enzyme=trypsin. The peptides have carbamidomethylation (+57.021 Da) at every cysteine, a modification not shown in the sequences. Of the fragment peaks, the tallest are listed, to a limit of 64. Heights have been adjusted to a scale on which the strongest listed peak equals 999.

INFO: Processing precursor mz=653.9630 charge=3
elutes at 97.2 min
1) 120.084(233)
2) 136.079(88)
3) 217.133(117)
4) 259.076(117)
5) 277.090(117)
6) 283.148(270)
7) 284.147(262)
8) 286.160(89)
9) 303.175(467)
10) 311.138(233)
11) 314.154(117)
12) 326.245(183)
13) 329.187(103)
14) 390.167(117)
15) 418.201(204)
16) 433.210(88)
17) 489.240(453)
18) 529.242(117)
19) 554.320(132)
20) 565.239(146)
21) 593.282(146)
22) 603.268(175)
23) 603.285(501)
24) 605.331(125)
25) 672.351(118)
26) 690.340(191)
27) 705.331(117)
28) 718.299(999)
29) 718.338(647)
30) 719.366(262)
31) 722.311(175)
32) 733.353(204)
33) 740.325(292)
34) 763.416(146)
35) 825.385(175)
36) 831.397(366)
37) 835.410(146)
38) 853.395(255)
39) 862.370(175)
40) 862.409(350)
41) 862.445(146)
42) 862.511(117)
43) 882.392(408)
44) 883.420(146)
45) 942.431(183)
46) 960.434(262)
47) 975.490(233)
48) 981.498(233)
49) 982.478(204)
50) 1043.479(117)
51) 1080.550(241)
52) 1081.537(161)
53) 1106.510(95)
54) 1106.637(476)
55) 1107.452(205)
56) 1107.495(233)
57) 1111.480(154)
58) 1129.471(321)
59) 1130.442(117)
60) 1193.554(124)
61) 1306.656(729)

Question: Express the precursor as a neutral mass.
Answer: Subtract 1.00728 from the m/z and multiply the result by 3: 1958.867 Da.

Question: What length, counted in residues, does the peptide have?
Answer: 16 amino acid residues.

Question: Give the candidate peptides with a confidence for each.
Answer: FYSVNELM[Oxidation]ELDNADQR, probability 99%

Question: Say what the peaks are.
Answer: 136.079 imm Y, 283.148 a2, 303.175 y2, 311.138 b2, 390.167 int ELM[Oxidation], 418.201 y3, 489.240 y4, 593.282 b5-H2O, 603.285 y5, 718.299 y6, 722.311 b6-H2O, 740.325 b6, 825.385 y14++, 831.397 y7, 835.410 b7-H2O, 853.395 b7, 942.431 y8-H2O, 960.434 y8, 1107.495 y9, 1111.480 b9-H2O, 1129.471 b9